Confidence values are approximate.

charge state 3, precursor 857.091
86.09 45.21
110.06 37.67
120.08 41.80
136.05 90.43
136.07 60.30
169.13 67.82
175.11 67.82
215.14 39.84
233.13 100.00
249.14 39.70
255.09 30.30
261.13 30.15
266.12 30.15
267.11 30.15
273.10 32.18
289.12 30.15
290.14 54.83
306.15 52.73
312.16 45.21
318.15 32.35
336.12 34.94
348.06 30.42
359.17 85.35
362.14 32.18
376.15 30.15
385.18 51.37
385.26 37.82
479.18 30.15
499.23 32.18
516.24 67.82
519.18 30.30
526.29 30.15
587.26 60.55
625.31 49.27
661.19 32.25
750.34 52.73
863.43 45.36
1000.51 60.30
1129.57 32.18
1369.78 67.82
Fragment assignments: y2 +DR = 290.14 | y4 +PE = 516.24 | y6 +YA = 750.34 | y7 +L = 863.43 | b2 +M[+15.9949]I = 261.13 | b3 +D = 376.15 | a2 = 233.13 | imm. Y = 136.07
Sequence: M[+15.9949]IDYTAAGFTLLQGAHLYAPEDR, probability 90%
Modified residues: oxidation on M1
Chemical formula: C115H173N29O36S
Calculated monoisotopic mass: 2568.2319 Da
Intensity explained: 24%
Bond coverage: 6 of 22
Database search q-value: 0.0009
Protein match: Isoaspartyl dipeptidase (iadA, P39377)
Residues: 1-23
Residues the ladder does not order: M1-I2, Y4-H16, Y18-A19, P20-E21, D22-R23

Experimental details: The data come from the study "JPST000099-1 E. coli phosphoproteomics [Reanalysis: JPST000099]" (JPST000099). The material is from Escherichia coli. Recorded for this sample: extract: phosphopeptide enrichment. Protease used: trypsin. Run on TripleTOF 5600.